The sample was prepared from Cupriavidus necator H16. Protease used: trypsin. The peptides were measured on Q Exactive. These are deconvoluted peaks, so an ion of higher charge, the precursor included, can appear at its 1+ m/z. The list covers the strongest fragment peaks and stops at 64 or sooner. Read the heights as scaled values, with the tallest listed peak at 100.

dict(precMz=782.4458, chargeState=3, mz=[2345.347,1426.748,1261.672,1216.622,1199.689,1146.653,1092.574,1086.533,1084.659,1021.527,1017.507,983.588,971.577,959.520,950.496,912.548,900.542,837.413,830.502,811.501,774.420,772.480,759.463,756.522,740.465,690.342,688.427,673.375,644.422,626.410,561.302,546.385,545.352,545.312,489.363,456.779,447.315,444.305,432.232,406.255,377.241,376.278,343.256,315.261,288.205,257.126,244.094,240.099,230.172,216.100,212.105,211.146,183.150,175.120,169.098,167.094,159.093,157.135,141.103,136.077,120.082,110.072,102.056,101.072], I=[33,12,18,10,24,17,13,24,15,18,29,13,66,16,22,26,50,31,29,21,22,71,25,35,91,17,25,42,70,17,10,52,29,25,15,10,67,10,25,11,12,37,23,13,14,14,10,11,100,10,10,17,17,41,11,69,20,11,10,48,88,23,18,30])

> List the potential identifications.
[+229.1629]-ITTVQQAIDYATAH[+57.0215]VK[+229.1629]A [good]

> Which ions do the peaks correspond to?
whole tag: 230.172
y4: 740.465
b5: 772.480
b4: 644.422
y2: 447.315
b7: 971.577
y3: 546.385
b6: 900.542
imm. Y: 136.077
parent: 2345.347
imm. Q: 101.072
b3: 545.352
y6: 912.548
b9: 1199.689
imm. H: 110.072
b1: 343.256
y5: 811.501
y9: 1261.672
b4-H2O: 626.410
y8: 1146.653
b8: 1084.659
internal-QQ: 257.126
a1: 315.261
y7: 983.588
y5(2+): 406.255
b2: 444.305
y6(2+): 456.779

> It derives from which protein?
Acyl carrier protein (acpP, Q0K8M2), residues 63 to 79.

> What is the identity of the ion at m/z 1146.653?
The ion y8 accounts for m/z 1146.653: the last 8 residues (YATAHVKA), charge 1+.

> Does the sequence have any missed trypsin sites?
Yes; the enzyme missed 1, after K16.

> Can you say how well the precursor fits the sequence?
Using the theoretical m/z of 782.4458, one obtains an error of 0.0 ppm.